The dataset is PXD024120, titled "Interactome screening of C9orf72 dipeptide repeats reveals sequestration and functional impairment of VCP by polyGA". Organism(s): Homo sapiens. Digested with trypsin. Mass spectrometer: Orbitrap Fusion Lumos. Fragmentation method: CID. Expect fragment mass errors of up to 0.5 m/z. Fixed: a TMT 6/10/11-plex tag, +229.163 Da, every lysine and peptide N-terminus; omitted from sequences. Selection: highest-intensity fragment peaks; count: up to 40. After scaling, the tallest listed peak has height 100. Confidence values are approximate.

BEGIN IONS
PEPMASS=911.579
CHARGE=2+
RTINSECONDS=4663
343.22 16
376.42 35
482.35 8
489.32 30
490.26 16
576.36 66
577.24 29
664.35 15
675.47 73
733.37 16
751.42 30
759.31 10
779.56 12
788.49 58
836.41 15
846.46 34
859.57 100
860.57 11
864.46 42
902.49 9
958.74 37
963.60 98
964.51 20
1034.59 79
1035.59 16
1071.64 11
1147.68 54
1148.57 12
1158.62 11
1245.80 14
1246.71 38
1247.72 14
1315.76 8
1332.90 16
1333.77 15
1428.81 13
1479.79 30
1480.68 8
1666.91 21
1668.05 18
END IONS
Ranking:
  LFSSSLVAIVSLK (prob. 0.99)
Modifications: only the fixed ones | Calculated mass: 1821.1381 Da | Matched intensity: 88% | Cleavages seen: 12 of 12 | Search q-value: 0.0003 | Organism: Homo sapiens
Peaks accounted for: 343.22 is b1, 376.42 is y1, 489.32 is y2, 490.26 is b2, 576.36 is y3, 664.35 is b4, 675.47 is y4, 733.37 is b5-18, 751.42 is b5, 788.49 is y5, 846.46 is b6-18, 859.57 is y6, 860.57 is y6 isotope, 864.46 is b6, 902.49 is parent-18^2+, 958.74 is y7, 963.60 is b7, 964.51 is b7 isotope, 1034.59 is b8, 1035.59 is b8 isotope, 1071.64 is y8, 1147.68 is b9, 1148.57 is b9 isotope, 1158.62 is y9, 1245.80 is y10, 1246.71 is b10, 1247.72 is b10 isotope, 1332.90 is y11, 1428.81 is b12-18, 1479.79 is y12, 1480.68 is y12 isotope